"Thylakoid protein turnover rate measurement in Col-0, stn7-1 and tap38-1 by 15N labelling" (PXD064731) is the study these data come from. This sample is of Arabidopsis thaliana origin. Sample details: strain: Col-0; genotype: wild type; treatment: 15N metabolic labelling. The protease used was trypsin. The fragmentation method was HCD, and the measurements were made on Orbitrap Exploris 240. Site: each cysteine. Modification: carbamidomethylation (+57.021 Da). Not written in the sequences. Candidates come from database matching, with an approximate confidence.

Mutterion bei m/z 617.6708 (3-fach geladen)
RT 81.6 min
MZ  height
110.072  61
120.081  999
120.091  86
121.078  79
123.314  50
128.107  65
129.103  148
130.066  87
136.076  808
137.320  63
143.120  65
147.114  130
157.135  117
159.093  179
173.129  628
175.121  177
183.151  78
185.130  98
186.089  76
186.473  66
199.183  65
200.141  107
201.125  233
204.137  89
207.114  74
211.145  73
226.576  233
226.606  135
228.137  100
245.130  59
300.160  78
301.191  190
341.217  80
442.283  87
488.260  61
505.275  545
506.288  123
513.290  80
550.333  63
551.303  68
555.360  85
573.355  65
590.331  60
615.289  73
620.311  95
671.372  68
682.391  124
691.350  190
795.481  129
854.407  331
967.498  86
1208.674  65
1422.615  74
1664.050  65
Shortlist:
* SLTVLEGLALYADPNFK (90%)
Monoisotopic mass: 1849.9826 Da
Bond coverage: 7 of 16
Observed mass: 1849.991 Da
Residues whose order the peaks leave open: S1-L2, T3-A9, P14-F16
Fragment annotation: 120.081 is imm(F) | 129.103 is y1-H2O | 136.076 is imm(Y) | 147.114 is y1 | 157.135 is internal LA-CO | 173.129 is a2 | 185.130 is internal LA | 201.125 is b2 | 300.160 is internal LEG | 488.260 is y4-NH3 | 505.275 is y4 | 620.311 is y5 | 682.391 is b7-H2O | 691.350 is y6 | 795.481 is b8-H2O | 854.407 is y7 | 967.498 is y8